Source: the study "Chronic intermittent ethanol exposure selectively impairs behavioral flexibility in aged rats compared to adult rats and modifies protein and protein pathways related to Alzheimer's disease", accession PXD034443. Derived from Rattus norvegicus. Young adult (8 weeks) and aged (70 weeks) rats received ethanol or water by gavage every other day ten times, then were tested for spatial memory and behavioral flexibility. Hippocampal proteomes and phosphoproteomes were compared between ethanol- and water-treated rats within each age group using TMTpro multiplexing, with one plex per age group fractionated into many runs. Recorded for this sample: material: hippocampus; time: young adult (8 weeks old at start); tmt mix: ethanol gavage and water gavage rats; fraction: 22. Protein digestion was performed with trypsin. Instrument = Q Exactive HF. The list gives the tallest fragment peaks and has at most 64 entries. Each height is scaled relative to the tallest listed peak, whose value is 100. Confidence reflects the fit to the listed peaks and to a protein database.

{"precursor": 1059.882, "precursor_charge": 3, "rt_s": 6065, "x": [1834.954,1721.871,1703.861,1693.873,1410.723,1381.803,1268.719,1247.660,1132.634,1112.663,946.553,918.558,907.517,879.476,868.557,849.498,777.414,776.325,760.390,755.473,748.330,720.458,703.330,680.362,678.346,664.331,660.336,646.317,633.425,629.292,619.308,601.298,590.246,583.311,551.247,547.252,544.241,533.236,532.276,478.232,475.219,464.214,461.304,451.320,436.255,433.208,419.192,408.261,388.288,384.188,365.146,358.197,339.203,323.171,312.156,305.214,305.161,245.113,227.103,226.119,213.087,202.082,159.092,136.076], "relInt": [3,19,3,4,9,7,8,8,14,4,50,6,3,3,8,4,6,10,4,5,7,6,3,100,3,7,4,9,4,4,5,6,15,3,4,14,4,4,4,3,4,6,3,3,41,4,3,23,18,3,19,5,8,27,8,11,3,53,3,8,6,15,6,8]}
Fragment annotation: {"imm(Y)": 136.076, "imm(W)": 159.092, "b2": 202.082, "int. PD": 213.087, "int. PQ": 226.119, "y2-H2O": 227.103, "y2": 245.113, "cleaved tag": 305.214, "int. PDV": 312.156, "int. PPQ": 323.171, "int. PQI": 339.203, "y3": 358.197, "b3": 365.146, "int. PPQI": 436.255, "b4": 464.214, "int. PDVY": 475.219, "b5-H2O": 533.236, "b5": 551.247, "y5": 583.311, "int. PDVYD": 590.246, "int. SLK(tmtpro)": 633.425, "b6-H2O": 646.317, "b6": 664.331, "y6": 680.362, "int. SSLK(tmtpro)": 720.458, "int. K(tmtpro)PPQ": 755.473, "b7-NH3": 760.390, "int. PDVYDW": 776.325, "b7": 777.414, "int. PESSLK(tmtpro)": 946.553, "y7": 1112.663, "y10-H2O": 1381.803, "b22++": 1410.723}
Possible identities:
* SNYVSLLPDVYDWPESSLK(tmtpro)PPQIPE (high)
Modifications: a TMTpro tag on K19
Molecular formula: C141[13C]7H222N30[15N]2O45
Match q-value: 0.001
Species: Rattus norvegicus
Neutral mass: 3176.624 Da